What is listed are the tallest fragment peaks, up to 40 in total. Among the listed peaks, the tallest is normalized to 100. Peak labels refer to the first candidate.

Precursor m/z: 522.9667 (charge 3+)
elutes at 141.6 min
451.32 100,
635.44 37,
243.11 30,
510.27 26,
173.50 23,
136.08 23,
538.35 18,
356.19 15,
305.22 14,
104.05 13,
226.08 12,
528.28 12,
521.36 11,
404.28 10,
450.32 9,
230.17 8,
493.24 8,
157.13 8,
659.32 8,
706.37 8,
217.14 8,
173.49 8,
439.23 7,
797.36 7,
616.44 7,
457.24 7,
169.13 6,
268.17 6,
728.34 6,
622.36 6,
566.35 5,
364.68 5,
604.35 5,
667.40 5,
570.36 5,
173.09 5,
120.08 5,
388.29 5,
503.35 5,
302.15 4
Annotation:
104.05 → imm(M)
173.09 → int(TA)
226.08 → b2-NH3
243.11 → b2
305.22 → tag ion
356.19 → b3
439.23 → b4-H2O
451.32 → y1
457.24 → b4
510.27 → b5-H2O
528.28 → b5
635.44 → y3
659.32 → b6
728.34 → b7-H2O
Assignment: NQLTAMSSVLAK[TMTpro]
Reliability: 99%
Mods: a TMTpro tag on K12; Theoretical neutral mass: 1565.8772 Da; Matched intensity: 57%; Bonds covered: 7 of 11; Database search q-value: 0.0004; Protein match: Eukaryotic translation initiation factor 3 subunit A (Eif3a, P23116); Position in protein: 521-532; Neutral mass: 1565.878 Da; Residues whose order the peaks leave open: N1-Q2, S7-V9, L10-A11

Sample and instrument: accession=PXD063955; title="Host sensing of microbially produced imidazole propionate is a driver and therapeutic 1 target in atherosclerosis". Source organism: Mus musculus. Peptides were produced with trypsin as the protease. Fragmentation by HCD; spectra measured on Orbitrap Fusion.